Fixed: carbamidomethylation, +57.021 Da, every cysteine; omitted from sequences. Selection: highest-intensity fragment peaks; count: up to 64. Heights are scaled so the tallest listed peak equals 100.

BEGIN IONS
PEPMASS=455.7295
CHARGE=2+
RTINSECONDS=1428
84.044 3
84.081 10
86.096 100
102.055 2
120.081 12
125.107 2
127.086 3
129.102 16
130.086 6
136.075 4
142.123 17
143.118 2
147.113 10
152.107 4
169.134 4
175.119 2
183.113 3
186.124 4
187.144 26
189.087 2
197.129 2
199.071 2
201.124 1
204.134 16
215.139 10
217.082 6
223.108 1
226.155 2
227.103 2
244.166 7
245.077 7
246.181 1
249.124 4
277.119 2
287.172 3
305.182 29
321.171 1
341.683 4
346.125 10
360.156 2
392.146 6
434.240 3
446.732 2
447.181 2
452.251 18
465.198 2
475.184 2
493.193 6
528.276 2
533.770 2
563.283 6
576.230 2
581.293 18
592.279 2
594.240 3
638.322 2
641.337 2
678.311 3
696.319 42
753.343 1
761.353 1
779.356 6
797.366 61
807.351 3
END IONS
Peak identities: {"imm L/I": 86.096, "y7": 797.366, "y6": 696.319, "y3": 305.182, "a2": 187.144, "y4": 452.251, "y5": 581.293, "y1-H2O": 129.102, "y2": 204.134, "imm F": 120.081, "imm K-NH3": 84.081, "b2": 215.139, "y1": 147.113, "int. TDE": 346.125, "int. DE": 245.077, "int. TD": 217.082, "y1-NH3": 130.086, "y7-H2O": 779.356, "int. DEF": 392.146, "int. TDEF": 493.193, "y5-H2O": 563.283, "int. FT": 249.124, "y2-H2O": 186.124, "imm E-H2O": 84.044, "y4-H2O": 434.240, "y3-H2O": 287.172, "y6-H2O": 678.311, "int. TD-H2O": 199.071, "int. EF": 277.119, "b2-H2O": 197.129, "imm E": 102.055, "int. TD-CO": 189.087}
Putative peptide: ITDEFTGK (0.99)
Precursor mass error: +0.1 ppm; Cleavages seen: 7 of 7; Observed mass: 909.444 Da

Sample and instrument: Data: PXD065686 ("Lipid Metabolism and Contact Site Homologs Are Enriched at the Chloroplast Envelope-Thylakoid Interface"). Sample organism: Lathyrus oleraceus. Sample details: material: chloroplast membrane fraction; extract: sucrose gradient membrane fraction, in-gel tryptic digest. Protein digestion was performed with trypsin. Instrument for these spectra: Orbitrap Eclipse.